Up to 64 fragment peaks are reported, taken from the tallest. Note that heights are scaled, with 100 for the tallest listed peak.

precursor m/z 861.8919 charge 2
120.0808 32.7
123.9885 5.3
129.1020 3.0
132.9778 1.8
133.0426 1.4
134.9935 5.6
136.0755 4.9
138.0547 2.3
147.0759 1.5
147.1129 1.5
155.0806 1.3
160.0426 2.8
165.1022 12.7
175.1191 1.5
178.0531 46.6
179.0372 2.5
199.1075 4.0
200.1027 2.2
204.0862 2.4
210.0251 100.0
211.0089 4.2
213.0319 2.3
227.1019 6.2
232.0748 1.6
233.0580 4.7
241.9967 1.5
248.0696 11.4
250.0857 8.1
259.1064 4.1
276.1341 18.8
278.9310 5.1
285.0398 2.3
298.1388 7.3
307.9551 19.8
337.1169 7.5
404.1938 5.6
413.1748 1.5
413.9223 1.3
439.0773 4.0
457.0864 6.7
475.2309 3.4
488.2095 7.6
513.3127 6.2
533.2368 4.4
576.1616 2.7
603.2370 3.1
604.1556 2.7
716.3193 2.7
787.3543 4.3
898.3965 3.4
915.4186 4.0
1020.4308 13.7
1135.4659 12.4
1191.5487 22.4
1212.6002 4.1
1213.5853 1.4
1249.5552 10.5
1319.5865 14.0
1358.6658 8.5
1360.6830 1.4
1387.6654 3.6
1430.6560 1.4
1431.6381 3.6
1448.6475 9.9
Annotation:
120.0808,F immonium
133.0426,C(cam) immonium
232.0748,y2-H2O
250.0857,y2
259.1064,b2-NH3
276.1341,b2
337.1169,y3
404.1938,b3
475.2309,b4
488.2095,DSRE internal
533.2368,y5
1020.4308,y9
1135.4659,y10
1319.5865,y12
Putative IDs:
* FQQAIDSREDPVSC(cam)A, probability 99%
Mods: carbamidomethylation on C14
Share of listed intensity explained: 26%
Bonds covered: 8 of 14
Measured neutral mass: 1721.769 Da
Peptide ends: one end was not made by the enzyme
Order taken from the database: F1-Q2, S7-D10, P11-V12, C14-A15

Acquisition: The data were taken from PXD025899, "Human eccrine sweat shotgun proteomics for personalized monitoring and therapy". In terms of species, the sample is from Homo sapiens. Recorded for this sample: material: eccrine sweat; clinical group: healthy. The digest was prepared with trypsin. Which instrument? Q Exactive Plus. Fragment m/z values are singly charged equivalents where a charge could be assigned, and as recorded otherwise.